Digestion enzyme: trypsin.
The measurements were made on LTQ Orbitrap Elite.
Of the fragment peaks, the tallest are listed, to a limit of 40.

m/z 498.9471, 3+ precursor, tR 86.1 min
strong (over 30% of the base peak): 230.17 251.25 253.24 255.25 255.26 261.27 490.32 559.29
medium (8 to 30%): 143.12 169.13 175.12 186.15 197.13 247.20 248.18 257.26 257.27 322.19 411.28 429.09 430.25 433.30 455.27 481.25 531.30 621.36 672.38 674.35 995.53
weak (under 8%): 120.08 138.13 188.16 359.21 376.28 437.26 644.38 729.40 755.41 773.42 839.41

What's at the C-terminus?
K, lysine.

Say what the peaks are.
376.28 is y1; 433.30 is y2; 490.32 is y3; 621.36 is y4; 359.21 is b1; 430.25 is b2; 559.29 is b3; 672.38 is b4; 773.42 is b5; 755.41 is b5-H2O; 531.30 is a3; 644.38 is a4; 230.17 is whole tag

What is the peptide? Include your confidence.
[TMT6plex]-EAEITTMGGK[TMT6plex]
Confidence: firm

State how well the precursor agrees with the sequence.
The mass error is +2.0 ppm, as the calculated m/z is 498.9461.